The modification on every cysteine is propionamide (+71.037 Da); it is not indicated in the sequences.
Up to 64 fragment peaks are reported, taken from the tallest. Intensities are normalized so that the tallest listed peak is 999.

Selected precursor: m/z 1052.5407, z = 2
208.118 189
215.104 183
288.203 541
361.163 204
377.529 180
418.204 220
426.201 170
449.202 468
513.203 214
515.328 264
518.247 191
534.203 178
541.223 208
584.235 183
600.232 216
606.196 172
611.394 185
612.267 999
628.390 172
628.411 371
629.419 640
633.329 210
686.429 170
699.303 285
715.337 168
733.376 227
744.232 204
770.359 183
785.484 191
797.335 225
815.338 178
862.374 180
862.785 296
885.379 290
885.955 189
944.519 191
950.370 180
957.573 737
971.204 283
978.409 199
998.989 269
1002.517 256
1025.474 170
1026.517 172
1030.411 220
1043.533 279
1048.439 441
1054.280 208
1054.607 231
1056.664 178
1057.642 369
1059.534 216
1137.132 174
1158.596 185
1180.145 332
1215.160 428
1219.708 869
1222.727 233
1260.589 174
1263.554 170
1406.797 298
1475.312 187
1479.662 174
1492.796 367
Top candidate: YAVDYSWYVDTILNLIR, 99%
Modifications: none; Theoretical neutral mass: 2103.0677 Da; Precursor mass error: -0.4 ppm; Matched intensity: 36%; Bonds covered: 10 of 16; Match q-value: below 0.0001; From protein: AP-2 complex subunit alpha-1 (AP2A1, O95782); Residues: 435-451
Fragment annotation:
208.118 189 none
215.104 183 none
288.203 541 y2
361.163 204 none
377.529 180 none
418.204 220 none
426.201 170 none
449.202 468 b4
513.203 214 none
515.328 264 y4
518.247 191 none
534.203 178 none
541.223 208 none
584.235 183 none
600.232 216 none
606.196 172 none
611.394 185 y5-NH3
612.267 999 b5
628.390 172 none
628.411 371 y5
629.419 640 none
633.329 210 none
686.429 170 none
699.303 285 b6
715.337 168 none
733.376 227 none
744.232 204 none
770.359 183 none
785.484 191 none
797.335 225 none
815.338 178 none
862.374 180 none
862.785 296 none
885.379 290 b7
885.955 189 y14^2+
944.519 191 none
950.370 180 none
957.573 737 y8
971.204 283 none
978.409 199 none
998.989 269 none
1002.517 256 none
1025.474 170 none
1026.517 172 none
1030.411 220 none
1043.533 279 p-H2O^2+
1048.439 441 b8
1054.280 208 none
1054.607 231 none
1056.664 178 none
1057.642 369 none
1059.534 216 none
1137.132 174 none
1158.596 185 none
1180.145 332 none
1215.160 428 none
1219.708 869 y10
1222.727 233 none
1260.589 174 none
1263.554 170 none
1406.797 298 none
1475.312 187 none
1479.662 174 none
1492.796 367 y12

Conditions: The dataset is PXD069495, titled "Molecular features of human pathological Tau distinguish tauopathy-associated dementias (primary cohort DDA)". The sample material stems from Homo sapiens. Conditions of this sample: material: cerebral cortex; clinical group: Alzheimer disease; extract: sarkosyl-insoluble fraction. The digesting enzyme was trypsin. Spectra from timsTOF Pro.